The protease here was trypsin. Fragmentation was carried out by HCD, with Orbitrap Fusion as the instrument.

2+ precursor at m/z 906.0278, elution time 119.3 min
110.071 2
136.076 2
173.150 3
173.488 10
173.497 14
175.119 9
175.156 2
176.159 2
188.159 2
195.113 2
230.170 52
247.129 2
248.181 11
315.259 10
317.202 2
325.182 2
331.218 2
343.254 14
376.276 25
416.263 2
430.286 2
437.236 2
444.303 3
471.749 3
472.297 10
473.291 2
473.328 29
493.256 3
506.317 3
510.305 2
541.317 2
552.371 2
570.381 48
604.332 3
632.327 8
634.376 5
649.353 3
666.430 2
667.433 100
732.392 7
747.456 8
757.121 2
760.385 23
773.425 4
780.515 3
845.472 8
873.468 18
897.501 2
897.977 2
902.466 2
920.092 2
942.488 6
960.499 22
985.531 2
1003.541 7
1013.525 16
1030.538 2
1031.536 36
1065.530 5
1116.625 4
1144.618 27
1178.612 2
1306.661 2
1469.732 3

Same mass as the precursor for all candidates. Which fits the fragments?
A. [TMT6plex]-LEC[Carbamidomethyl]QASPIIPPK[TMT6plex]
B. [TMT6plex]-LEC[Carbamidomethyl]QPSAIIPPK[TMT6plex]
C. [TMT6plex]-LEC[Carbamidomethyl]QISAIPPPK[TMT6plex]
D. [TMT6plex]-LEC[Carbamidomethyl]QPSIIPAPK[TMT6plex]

Answer: C, [TMT6plex]-LEC[Carbamidomethyl]QISAIPPPK[TMT6plex].

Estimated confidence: 99%
Fragment ions:
mz,ion
195.113,int(PP)
230.170,tag ion
315.259,a1
343.254,b1
376.276,y1
444.303,a2
472.297,b2
473.328,y2
552.371,y3-H2O
570.381,y3
604.332,a3
632.327,b3
667.433,y4
732.392,a4
760.385,b4
780.515,y5
845.472,a5
873.468,b5
942.488,b6-H2O
960.499,b6
1003.541,a7
1013.525,b7-H2O
1031.536,b7
1116.625,a8
1144.618,b8